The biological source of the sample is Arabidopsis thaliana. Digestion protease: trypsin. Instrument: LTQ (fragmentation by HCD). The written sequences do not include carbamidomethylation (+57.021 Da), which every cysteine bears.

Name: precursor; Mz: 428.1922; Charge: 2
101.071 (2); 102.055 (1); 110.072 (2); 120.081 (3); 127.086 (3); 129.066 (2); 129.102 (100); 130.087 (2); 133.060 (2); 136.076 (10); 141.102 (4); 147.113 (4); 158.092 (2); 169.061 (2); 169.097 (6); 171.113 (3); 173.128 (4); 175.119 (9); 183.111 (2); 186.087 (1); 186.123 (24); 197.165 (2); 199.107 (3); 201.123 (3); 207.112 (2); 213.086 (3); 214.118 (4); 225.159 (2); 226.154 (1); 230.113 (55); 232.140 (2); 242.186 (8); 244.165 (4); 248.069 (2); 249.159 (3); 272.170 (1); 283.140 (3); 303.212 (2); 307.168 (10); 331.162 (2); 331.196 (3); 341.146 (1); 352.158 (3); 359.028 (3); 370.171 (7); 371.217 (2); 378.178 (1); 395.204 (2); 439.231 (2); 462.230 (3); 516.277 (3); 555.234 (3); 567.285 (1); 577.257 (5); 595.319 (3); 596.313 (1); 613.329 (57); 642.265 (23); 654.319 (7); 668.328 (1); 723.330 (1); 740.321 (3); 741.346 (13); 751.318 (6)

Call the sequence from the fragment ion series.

Precursor m/z 428.1922 at 2+ works out to 854.370 Da neutral mass.

y series read C-terminus first; origin at water plus a proton (19.018):
y1 175.119: +156.101 = R
y2 232.140: +57.021 = G
y3 395.204: +163.064 = Y
y4 555.234: +160.030 = C(+57.02)
y5 642.265: +87.031 = S
Remaining mass between the last y ion and MH+: 213.11 = a gap that could be G + R, or N + V

What the steps support is [213.11 Da]SCYGR; they leave the rest open.

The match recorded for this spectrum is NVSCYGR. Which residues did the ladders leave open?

Gap 213.11 -> NV (213.111)
Calculated mass 854.370 Da; observed 854.370 Da.

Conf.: 0.99
Ions assigned: {"y1": 175.119, "y2": 232.140, "y3": 395.204, "y4": 555.234, "y5": 642.265, "b2": 214.118, "y1-NH3": 158.092, "y3-NH3": 378.178, "y6-H2O": 723.330, "b3-H2O": 283.140, "a2": 186.123, "immonium Y": 136.076}